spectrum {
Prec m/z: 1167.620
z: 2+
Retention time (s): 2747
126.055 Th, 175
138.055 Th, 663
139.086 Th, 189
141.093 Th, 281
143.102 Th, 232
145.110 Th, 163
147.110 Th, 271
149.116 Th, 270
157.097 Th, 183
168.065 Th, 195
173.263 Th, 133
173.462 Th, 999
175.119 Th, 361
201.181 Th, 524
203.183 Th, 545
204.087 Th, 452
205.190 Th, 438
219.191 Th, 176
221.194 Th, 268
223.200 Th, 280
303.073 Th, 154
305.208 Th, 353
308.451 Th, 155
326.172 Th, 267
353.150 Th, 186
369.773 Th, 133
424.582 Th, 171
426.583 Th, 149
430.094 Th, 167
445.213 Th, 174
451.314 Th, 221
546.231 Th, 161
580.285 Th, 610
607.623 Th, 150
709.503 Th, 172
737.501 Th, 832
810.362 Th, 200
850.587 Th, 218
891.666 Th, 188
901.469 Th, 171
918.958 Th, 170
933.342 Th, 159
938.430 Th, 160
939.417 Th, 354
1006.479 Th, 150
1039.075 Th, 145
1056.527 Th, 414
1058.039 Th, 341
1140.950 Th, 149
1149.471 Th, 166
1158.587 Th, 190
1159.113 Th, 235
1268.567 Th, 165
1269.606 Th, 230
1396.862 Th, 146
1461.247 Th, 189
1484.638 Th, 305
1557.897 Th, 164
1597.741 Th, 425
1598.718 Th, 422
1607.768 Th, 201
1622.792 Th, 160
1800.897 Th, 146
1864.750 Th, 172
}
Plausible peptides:
1. [+304.2054]-K[+304.2054]LSETVEETEGNSFR (0.99)
Chemical formula: C86[13C]14H164N26[15N]2O35; Calculated mass: 2333.2324 Da; Precursor neutral mass: 2333.225 Da; Stretches of unproven order: S3-E4, T5-E7, T9-E10, G11-F14
Fragment assignments:
y1 175.119
intact tag 305.208
y5 580.285
a1 709.503
b1 737.501
y7 810.362
b2 850.587
y8 939.417
p-NH3 2+ 1159.113
y11 1268.567
y13 1484.638
y14 1597.741

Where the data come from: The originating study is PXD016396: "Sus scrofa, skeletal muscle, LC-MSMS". The sample comes from Sus scrofa domesticus. Sample conditions: run type: fraction series; strain: Duroc x Landrace x Large White crossbred; material: longissimus dorsi skeletal muscle; multiplexed diets: control (1.31% lysine), lysine deficiency (0.83% lysine), lysine rescue, pooled reference; fraction: 8. Proteins were digested with trypsin. Peptides were fragmented with HCD and the spectra were recorded on Orbitrap Fusion.